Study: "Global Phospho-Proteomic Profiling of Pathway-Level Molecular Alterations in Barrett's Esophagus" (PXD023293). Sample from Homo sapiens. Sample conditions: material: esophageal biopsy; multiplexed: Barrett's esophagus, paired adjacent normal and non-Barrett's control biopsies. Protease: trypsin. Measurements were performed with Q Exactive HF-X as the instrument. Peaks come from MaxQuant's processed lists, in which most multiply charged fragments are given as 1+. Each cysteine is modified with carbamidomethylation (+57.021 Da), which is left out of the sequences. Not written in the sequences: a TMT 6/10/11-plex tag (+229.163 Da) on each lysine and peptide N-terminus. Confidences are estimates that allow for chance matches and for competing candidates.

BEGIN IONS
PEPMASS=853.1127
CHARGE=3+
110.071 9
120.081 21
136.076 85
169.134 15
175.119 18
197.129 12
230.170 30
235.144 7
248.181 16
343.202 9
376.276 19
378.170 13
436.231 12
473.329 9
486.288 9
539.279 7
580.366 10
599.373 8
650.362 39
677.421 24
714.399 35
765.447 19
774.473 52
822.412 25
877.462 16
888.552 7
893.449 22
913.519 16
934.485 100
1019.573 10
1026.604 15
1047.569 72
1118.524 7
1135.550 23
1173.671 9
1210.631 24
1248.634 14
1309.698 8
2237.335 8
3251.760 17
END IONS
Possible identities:
1. QQLDYGIYVINQAGDTIFNR (99%)
Mods: only the fixed ones | Elemental formula: C112[13C]4H178N29[15N]O35 | Precursor error: -0.5 ppm | Explained intensity: 67% | Cleavages seen: 14 of 19 | Taxon: Homo sapiens | Residues whose order the peaks leave open: Q1-Q2, N11-Q12, G14-D15, T16-I17, F18-N19
Fragment annotation: imm(F) 120.081, imm(Y) 136.076, y1 175.119, whole tag 230.170, y3 436.231, b2 486.288, b3 599.373, y5 650.362, b4 714.399, y7 822.412, b5 877.462, y8 893.449, b6 934.485, a7 1019.573, b7 1047.569, y10-NH3 1118.524, y10 1135.550, b8 1210.631, y11 1248.634, b9 1309.698